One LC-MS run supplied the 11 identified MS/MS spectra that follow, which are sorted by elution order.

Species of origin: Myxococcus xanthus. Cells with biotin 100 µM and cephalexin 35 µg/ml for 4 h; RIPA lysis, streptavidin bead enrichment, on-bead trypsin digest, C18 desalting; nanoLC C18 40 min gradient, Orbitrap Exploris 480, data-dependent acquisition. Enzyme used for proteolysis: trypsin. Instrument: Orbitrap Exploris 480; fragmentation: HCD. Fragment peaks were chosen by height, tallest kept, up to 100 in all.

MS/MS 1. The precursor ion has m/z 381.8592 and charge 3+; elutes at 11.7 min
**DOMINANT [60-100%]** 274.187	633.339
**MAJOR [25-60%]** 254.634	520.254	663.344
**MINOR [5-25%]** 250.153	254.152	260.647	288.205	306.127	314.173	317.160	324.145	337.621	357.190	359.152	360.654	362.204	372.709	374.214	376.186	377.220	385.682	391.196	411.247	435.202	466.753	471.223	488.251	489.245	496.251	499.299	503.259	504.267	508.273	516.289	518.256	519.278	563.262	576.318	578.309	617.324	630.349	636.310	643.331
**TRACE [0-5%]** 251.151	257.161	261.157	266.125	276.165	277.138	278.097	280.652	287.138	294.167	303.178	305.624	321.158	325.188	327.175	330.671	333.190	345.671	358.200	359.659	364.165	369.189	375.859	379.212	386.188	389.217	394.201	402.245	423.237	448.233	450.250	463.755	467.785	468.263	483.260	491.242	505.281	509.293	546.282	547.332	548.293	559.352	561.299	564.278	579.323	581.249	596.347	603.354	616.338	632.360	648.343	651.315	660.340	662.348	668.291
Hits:
1. HRVDFDQAR 0.90
Modified residues: none
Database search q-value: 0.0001
Protein match: DUF676 domain-containing protein (BHS09_31185, A0AAE6G4Y3)
Position in protein: 303-311
Neutral mass: 1142.556 Da
Labelled peaks: 374.214 -> y3 | 489.245 -> y4 | 636.310 -> y5 | 294.167 -> b2 | 254.634 -> b4 2+ | 385.682 -> b6 2+ | 357.190 -> y3-NH3 | 277.138 -> b2-NH3 | 375.859 -> precursor-H2O 3+ | 376.186 -> precursor-NH3 3+

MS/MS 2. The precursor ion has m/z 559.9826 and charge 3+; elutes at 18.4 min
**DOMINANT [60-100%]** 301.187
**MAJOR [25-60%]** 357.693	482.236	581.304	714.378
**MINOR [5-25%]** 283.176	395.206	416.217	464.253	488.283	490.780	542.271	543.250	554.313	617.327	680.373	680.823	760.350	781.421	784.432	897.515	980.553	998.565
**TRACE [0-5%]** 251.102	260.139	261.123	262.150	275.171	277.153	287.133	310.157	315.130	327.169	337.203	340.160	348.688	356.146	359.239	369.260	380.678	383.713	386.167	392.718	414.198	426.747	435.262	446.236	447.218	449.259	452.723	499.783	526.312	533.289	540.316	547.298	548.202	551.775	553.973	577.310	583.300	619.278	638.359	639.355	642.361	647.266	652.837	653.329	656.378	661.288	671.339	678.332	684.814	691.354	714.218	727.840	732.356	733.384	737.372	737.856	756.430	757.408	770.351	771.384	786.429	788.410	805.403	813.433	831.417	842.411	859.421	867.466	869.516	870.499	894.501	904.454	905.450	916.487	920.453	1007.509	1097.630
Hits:
1. IVREGTQLTVVSYGR 0.99
Modified residues: none
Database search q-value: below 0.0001
Neutral mass: 1676.926 Da
Labelled peaks: 395.206 -> y3 | 482.236 -> y4 | 581.304 -> y5 | 680.373 -> y6 | 781.421 -> y7 | 894.501 -> y8 | 733.384 -> y13 2+ | 369.260 -> b3 | 656.378 -> b6 | 784.432 -> b7 | 392.718 -> b7 2+ | 897.515 -> b8 | 449.259 -> b8 2+ | 998.565 -> b9 | 499.783 -> b9 2+ | 1097.630 -> b10 | 642.361 -> b12 2+ | 638.359 -> b6-H2O | 639.355 -> b6-NH3 | 383.713 -> b7-H2O 2+ | 980.553 -> b9-H2O | 490.780 -> b9-H2O 2+ | 540.316 -> b10-H2O 2+ | 869.516 -> a8 | 553.973 -> precursor-H2O 3+ | 554.313 -> precursor-NH3 3+ | 287.133 -> internal GTQ

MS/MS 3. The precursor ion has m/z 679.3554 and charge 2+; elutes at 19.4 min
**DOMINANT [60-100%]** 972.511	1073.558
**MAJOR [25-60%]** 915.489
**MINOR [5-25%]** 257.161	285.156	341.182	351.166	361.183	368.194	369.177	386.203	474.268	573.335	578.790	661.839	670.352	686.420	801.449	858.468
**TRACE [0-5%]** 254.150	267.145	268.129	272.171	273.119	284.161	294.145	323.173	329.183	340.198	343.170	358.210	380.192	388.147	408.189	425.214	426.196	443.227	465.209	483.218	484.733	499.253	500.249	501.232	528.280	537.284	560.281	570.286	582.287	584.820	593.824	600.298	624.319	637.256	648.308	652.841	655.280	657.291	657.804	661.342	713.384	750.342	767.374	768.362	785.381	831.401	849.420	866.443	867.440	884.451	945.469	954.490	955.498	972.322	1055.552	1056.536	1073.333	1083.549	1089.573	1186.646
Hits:
1. GNLTGGGDLVIEGR 0.99
Modified residues: none
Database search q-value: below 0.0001
Protein match: Bactofilin BacN (bacN, Q1D3H0)
Position in protein: 17-30
Neutral mass: 1356.696 Da
Labelled peaks: 361.183 -> y3 | 474.268 -> y4 | 573.335 -> y5 | 686.420 -> y6 | 801.449 -> y7 | 858.468 -> y8 | 915.489 -> y9 | 972.511 -> y10 | 1073.558 -> y11 | 537.284 -> y11 2+ | 1186.646 -> y12 | 593.824 -> y12 2+ | 285.156 -> b3 | 386.203 -> b4 | 443.227 -> b5 | 500.249 -> b6 | 785.381 -> b9 | 884.451 -> b10 | 343.170 -> y3-H2O | 1055.552 -> y11-H2O | 1056.536 -> y11-NH3 | 528.280 -> y11-H2O 2+ | 584.820 -> y12-H2O 2+ | 267.145 -> b3-H2O | 268.129 -> b3-NH3 | 368.194 -> b4-H2O | 369.177 -> b4-NH3 | 425.214 -> b5-H2O | 426.196 -> b5-NH3 | 483.218 -> b6-NH3 | 767.374 -> b9-H2O | 866.443 -> b10-H2O | 257.161 -> a3 | 358.210 -> a4 | 670.352 -> precursor-H2O 2+ | 273.119 -> internal TGGG | 329.183 -> internal NLT

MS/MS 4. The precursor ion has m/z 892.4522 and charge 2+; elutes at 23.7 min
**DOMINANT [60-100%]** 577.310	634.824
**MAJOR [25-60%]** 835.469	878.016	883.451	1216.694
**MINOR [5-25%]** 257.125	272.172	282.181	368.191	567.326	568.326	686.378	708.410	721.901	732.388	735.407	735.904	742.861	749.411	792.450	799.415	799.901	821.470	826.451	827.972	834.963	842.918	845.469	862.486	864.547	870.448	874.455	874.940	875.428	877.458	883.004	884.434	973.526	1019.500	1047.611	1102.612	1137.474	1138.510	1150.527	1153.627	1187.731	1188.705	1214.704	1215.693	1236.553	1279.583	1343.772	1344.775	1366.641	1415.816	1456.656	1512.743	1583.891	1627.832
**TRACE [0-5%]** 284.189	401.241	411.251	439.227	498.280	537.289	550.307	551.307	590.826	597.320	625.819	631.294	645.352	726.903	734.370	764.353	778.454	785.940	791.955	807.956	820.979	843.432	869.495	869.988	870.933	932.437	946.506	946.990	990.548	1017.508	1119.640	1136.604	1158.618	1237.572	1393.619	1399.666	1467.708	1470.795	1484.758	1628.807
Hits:
1. VSLTDDYQLSFSRPR 0.99
Modified residues: none
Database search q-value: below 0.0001
Neutral mass: 1782.890 Da
Labelled peaks: 272.172 -> y2 | 749.411 -> y6 | 862.486 -> y7 | 990.548 -> y8 | 577.310 -> y9 2+ | 634.824 -> y10 2+ | 742.861 -> y12 2+ | 842.918 -> y14 2+ | 401.241 -> b4 | 631.294 -> b6 | 1512.743 -> b13 | 411.251 -> y3-NH3 | 498.280 -> y4-NH3 | 645.352 -> y5-NH3 | 732.388 -> y6-NH3 | 845.469 -> y7-NH3 | 973.526 -> y8-NH3 | 625.819 -> y10-H2O 2+ | 1366.641 -> y11-NH3 | 282.181 -> b3-H2O | 883.451 -> precursor-H2O 2+

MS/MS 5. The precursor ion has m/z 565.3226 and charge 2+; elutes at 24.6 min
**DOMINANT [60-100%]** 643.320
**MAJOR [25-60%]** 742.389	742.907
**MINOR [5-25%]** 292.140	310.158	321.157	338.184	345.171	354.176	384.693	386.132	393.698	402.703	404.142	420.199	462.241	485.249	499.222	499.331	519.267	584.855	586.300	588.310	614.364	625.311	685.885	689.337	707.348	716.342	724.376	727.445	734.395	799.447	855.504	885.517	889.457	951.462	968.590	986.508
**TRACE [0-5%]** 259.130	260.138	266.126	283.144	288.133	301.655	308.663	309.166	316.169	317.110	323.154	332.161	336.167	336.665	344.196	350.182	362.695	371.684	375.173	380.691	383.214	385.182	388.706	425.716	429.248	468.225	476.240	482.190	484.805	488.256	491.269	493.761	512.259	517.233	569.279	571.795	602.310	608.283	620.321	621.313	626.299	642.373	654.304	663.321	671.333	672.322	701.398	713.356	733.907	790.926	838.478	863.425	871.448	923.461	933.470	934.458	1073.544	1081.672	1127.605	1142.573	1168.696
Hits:
1. MIALLPTSGAR 0.90
Modified residues: none
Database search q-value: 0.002
Protein match: arsenite-transporting ATPase (BHS09_21185, A0AAE6G1Z1)
Position in protein: 361-371
Neutral mass: 1128.631 Da
Labelled peaks: 588.310 -> y6 | 701.398 -> y7 | 885.517 -> y9 | 316.169 -> b3 | 429.248 -> b4
Probable second peptide in the scan: VLNSDSILQIDRVPK [z=3] - 614.364 -> y5 | 727.445 -> y6 | 855.504 -> y7 | 968.590 -> y8 | 1081.672 -> y9

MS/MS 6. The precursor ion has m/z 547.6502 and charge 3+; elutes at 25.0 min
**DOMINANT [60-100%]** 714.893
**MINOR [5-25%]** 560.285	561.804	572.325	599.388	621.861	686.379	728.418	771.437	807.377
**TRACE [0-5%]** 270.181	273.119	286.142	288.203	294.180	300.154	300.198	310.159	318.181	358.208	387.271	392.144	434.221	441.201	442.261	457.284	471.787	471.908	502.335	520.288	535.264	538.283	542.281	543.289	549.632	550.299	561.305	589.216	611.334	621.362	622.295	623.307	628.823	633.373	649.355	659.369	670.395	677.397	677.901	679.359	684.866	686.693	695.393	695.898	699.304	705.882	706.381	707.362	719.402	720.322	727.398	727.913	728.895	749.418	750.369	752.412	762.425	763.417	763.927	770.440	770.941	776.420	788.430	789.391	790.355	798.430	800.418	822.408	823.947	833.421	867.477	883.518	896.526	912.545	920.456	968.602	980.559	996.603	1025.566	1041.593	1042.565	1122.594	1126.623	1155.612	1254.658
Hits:
1. VLGEVTEQRLELVR 0.99
Modified residues: none
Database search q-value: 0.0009
Protein match: GMP synthase [glutamine-hydrolyzing] (guaA, A0AAE6G0N5)
Position in protein: 404-417
Neutral mass: 1639.929 Da
Labelled peaks: 387.271 -> y3 | 457.284 -> y7 2+ | 572.325 -> y9 2+ | 621.861 -> y10 2+ | 686.379 -> y11 2+ | 714.893 -> y12 2+ | 771.437 -> y13 2+ | 270.181 -> b3 | 1254.658 -> b11 | 896.526 -> y7-NH3 | 1025.566 -> y8-NH3 | 1126.623 -> y9-NH3 | 705.882 -> y12-H2O 2+ | 706.381 -> y12-NH3 2+ | 762.425 -> y13-H2O 2+ | 286.142 -> internal GEV | 300.154 -> internal LGE

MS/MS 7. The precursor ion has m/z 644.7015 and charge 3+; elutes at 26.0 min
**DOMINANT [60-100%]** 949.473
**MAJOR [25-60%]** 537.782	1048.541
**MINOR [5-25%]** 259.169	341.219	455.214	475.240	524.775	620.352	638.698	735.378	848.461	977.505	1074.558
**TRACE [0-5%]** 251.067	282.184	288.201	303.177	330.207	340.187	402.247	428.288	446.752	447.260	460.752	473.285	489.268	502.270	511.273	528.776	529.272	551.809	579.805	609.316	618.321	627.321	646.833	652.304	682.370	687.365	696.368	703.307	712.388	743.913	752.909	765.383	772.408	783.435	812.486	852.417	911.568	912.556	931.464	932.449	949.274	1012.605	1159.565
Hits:
1. LREEIAAHTVDGVLPLAK 0.90
Modified residues: none
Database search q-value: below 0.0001
Protein match: Cytochrome P450 hydroxylase (taH, Q9X7G9)
Position in protein: 312-329
Neutral mass: 1931.083 Da
Labelled peaks: 428.288 -> y4 | 812.486 -> y8 | 1012.605 -> y10 | 783.435 -> b7 | 460.752 -> b8 2+ | 511.273 -> b9 2+ | 618.321 -> b11 2+ | 646.833 -> b12 2+ | 696.368 -> b13 2+ | 752.909 -> b14 2+ | 502.270 -> b9-H2O 2+ | 551.809 -> b10-H2O 2+ | 609.316 -> b11-H2O 2+ | 687.365 -> b13-H2O 2+ | 743.913 -> b14-H2O 2+ | 638.698 -> precursor-H2O 3+
Probable second peptide in the scan: IQVPSLNFSER [z=2] - 341.219 -> b3 | 652.304 -> y5 | 765.383 -> y6 | 852.417 -> y7 | 949.473 -> y8 | 1048.541 -> y9

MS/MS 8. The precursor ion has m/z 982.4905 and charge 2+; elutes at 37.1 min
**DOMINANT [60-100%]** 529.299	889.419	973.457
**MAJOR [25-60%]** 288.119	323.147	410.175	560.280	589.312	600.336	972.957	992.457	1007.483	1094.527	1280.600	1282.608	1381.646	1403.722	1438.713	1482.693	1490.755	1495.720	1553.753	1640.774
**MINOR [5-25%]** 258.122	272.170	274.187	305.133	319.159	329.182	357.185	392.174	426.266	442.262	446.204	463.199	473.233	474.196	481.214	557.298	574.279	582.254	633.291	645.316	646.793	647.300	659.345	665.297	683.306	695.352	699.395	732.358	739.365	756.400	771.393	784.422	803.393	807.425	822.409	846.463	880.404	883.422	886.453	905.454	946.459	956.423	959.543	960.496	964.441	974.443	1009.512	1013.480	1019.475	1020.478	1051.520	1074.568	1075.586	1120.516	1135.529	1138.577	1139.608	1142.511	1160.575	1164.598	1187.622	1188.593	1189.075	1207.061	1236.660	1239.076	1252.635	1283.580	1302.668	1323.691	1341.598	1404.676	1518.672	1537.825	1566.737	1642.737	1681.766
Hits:
1. SEAWSTDLDLFVAPIDGK 0.99
Modified residues: none
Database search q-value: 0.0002
Protein match: S9 family peptidase (HNV28_32565, A0A7Y4IPD9)
Position in protein: 244-261
Neutral mass: 1962.966 Da
Labelled peaks: 319.159 -> y3 | 529.299 -> y5 | 600.336 -> y6 | 699.395 -> y7 | 846.463 -> y8 | 959.543 -> y9 | 1074.568 -> y10 | 1302.668 -> y12 | 1403.722 -> y13 | 1490.755 -> y14 | 288.119 -> b3 | 474.196 -> b4 | 973.457 -> precursor-H2O 2+
Probable second peptide in the scan: NAHSATTWSGQYVGGAEAR [z=2] - 410.175 -> b4 | 582.254 -> b6 | 683.306 -> b7 | 1007.483 -> y10

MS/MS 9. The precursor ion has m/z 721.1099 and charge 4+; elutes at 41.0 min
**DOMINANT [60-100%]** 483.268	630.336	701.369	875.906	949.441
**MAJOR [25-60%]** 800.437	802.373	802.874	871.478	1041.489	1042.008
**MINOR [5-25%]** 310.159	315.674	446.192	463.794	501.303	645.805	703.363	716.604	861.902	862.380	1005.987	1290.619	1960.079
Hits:
1. LGC[+57.0215]FAVHDHPGVPTDFFLAVAFPGGPR 0.90
Modified residues: carbamidomethylation on C3
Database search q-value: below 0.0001
Neutral mass: 2880.410 Da
Labelled peaks: 483.268 -> y5 | 630.336 -> y6 | 315.674 -> y6 2+ | 701.369 -> y7 | 800.437 -> y8 | 871.478 -> y9 | 1290.619 -> b12 | 645.805 -> b12 2+ | 802.373 -> b15 2+ | 875.906 -> b16 2+ | 949.441 -> b17 2+ | 1005.987 -> b18 2+ | 1041.489 -> b19 2+ | 716.604 -> precursor-H2O 4+ | 802.874 -> b15 2+ iso1

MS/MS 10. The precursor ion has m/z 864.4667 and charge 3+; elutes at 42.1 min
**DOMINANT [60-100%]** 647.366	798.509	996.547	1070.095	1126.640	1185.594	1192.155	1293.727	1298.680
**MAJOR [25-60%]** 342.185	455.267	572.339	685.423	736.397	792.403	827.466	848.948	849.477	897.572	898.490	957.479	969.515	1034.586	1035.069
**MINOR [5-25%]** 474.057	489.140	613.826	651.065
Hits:
1. GFVREPVGDLDLPTVFLEGYVLR 0.90
Modified residues: none
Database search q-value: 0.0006
Neutral mass: 2590.378 Da
Labelled peaks: 736.397 -> y6 | 849.477 -> y7 | 996.547 -> y8 | 1293.727 -> y11 | 647.366 -> y11 2+ | 957.479 -> b9 | 1185.594 -> b11 | 1298.680 -> b12
Probable second peptide in the scan: LPMIATLNDLKEEDLVIILSQPK [z=3] - 342.185 -> b3 | 455.267 -> b4 | 572.339 -> y5 | 685.423 -> y6 | 798.509 -> y7 | 969.515 -> b9

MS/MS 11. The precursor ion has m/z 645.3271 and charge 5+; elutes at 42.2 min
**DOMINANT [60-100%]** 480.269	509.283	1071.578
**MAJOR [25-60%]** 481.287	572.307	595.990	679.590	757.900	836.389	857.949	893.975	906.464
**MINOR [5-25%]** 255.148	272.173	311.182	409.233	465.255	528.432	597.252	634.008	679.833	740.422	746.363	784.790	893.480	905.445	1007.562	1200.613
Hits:
1. RGPPTPDDMDELLATVWKEPSFFLAHPR 0.90
Modified residues: none
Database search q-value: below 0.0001
Protein match: Cyclic nucleotide-binding domain protein (MXAN_6248, Q1CYZ6)
Position in protein: 321-348
Neutral mass: 3221.599 Da
Labelled peaks: 272.173 -> y2 | 409.233 -> y3 | 480.269 -> y4 | 740.422 -> y6 | 1071.578 -> y9 | 1200.613 -> y10 | 757.900 -> y12 2+ | 857.949 -> y14 2+ | 572.307 -> y14 3+ | 893.480 -> y15 2+ | 595.990 -> y15 3+ | 905.445 -> y23 3+ | 311.182 -> b3 | 509.283 -> b5 | 255.148 -> b5 2+ | 836.389 -> b8 | 597.252 -> b11-H2O 2+ | 481.287 -> a5 | 893.975 -> y15 2+ iso1